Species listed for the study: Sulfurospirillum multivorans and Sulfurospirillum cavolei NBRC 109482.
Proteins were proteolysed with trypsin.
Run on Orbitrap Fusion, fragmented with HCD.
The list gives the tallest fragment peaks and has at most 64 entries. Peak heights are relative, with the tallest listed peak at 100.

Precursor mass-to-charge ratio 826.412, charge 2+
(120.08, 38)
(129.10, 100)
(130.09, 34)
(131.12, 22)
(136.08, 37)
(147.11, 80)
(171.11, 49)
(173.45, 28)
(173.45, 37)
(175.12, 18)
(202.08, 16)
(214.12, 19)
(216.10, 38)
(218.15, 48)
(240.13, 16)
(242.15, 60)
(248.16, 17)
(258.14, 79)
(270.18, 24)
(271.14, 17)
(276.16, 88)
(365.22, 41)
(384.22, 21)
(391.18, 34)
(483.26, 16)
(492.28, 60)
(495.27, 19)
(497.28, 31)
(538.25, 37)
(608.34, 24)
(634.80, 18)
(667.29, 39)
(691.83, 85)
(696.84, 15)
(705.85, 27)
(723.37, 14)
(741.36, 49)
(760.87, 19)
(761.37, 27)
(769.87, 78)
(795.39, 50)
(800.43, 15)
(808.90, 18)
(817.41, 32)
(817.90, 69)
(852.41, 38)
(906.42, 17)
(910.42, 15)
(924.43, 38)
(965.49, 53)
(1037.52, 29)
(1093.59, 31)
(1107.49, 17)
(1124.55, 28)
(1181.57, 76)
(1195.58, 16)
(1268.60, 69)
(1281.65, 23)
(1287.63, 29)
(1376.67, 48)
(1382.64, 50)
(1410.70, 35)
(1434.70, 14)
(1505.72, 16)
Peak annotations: y1-H2O 129.10 | y2 276.16 | y12 2+ 691.83 | y1 147.11 | y2-H2O 258.14 | y14 2+ 769.87 | y10 1181.57 | y11 1268.60 | p-NH3 2+ 817.90 | y12 1382.64 | y6 795.39 | b2 171.11 | y13 2+ 741.36 | b13 1376.67 | y5 667.29 | immonium F 120.08 | y7 924.43 | y4 538.25 | y3 391.18 | y1-NH3 130.09 | p-H2O 2+ 817.41 | y8 1037.52 | y9 1124.55 | y14-H2O 2+ M+1 761.37 | b3 270.18 | b4 384.22 | y14-H2O 2+ 760.87 | int VN 214.12 | y11 2+ 634.80 | y7-H2O 906.42 | int GVN 271.14 | int NS 202.08 | b14 1505.72
Putative peptide: IGVNSGSLEKEFDEK
ID confidence: 0.99
Modifications: none
Chemical formula: C71H114N18O27
Neutral mass: 1650.809 Da
Another precursor seems to contribute: LQEGMKIEDTAAFAK, 2+, precursor 826.42. Ions: y2 218.15 | b2 242.15 | y3 365.22 | y6 608.34 | y7 723.37 | b7 800.43 | y8 852.41 | y9 965.49 | y10 1093.59 | y12 1281.65 | b12 1287.63 | y13 1410.70 | b13 1434.70